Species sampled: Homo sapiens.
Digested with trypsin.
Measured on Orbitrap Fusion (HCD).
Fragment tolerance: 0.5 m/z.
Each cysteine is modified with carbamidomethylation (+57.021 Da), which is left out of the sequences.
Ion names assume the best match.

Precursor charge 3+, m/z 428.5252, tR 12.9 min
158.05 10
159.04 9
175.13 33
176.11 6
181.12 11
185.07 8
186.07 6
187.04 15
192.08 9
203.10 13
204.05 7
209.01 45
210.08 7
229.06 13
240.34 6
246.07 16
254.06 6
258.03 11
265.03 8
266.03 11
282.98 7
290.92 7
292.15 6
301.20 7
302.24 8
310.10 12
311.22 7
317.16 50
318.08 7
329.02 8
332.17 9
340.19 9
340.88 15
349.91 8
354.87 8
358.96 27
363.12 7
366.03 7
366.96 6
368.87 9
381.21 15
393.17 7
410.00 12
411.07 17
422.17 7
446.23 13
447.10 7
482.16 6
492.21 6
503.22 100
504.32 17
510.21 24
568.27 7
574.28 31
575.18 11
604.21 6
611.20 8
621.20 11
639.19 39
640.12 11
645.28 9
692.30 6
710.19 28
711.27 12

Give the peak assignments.
158.05 -> y1-NH3; 175.13 -> y1; 181.12 -> a2; 209.01 -> b2; 229.06 -> y2-NH3; 246.07 -> y2; 266.03 -> b3; 317.16 -> y3; 363.12 -> b4-H2O; 381.21 -> b4; 446.23 -> y4; 492.21 -> b5-H2O; 503.22 -> y5; 504.32 -> y5 isotope; 510.21 -> b5; 574.28 -> y6; 575.18 -> y6 isotope; 621.20 -> b6-H2O; 639.19 -> b6; 640.12 -> b6 isotope; 645.28 -> y7; 710.19 -> b7; 711.27 -> b7 isotope

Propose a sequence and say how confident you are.
AHGDEEAAGEAAR 0.99

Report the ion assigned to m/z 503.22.
m/z: 503.22 | Ion: y5 | Description: the last 5 residues (GEAAR), charge 1+

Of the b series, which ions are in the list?
b2, b3, b4, b5, b6 and b7.

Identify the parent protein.
Exocyst complex component 3-like protein 2 (EXOC3L2, Q2M3D2), residues 115 to 127.

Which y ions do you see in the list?
y1, y2, y3, y4, y5, y6 and y7.